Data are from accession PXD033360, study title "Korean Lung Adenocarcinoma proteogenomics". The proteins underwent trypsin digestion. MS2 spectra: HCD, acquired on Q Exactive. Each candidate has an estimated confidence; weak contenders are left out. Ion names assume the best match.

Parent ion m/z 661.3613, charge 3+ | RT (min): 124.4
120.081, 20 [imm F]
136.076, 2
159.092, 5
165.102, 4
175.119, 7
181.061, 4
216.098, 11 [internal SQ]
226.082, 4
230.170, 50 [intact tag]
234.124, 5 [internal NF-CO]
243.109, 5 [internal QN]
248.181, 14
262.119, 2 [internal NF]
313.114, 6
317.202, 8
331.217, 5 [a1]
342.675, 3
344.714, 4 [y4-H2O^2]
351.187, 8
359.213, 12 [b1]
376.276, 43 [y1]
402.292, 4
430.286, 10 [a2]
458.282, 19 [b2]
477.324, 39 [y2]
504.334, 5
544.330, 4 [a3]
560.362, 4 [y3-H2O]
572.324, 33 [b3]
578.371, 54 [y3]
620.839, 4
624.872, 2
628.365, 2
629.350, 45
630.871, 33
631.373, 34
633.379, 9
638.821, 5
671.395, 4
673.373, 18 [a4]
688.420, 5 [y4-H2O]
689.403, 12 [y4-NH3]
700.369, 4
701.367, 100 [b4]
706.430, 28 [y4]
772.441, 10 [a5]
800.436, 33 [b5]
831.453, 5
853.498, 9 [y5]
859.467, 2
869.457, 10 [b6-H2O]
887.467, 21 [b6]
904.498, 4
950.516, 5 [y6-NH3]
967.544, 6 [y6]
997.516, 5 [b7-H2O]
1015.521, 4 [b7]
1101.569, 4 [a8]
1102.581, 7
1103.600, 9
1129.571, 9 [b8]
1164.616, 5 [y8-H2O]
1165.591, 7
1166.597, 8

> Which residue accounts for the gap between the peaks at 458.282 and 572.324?
Subtraction gives 114.042, which matches the residue mass of asparagine (N) (114.043).

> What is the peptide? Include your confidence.
[TMT6plex]-EVNEVSQNFQTTK[TMT6plex]
How sure: fairly high

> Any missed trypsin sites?
No missed cleavages.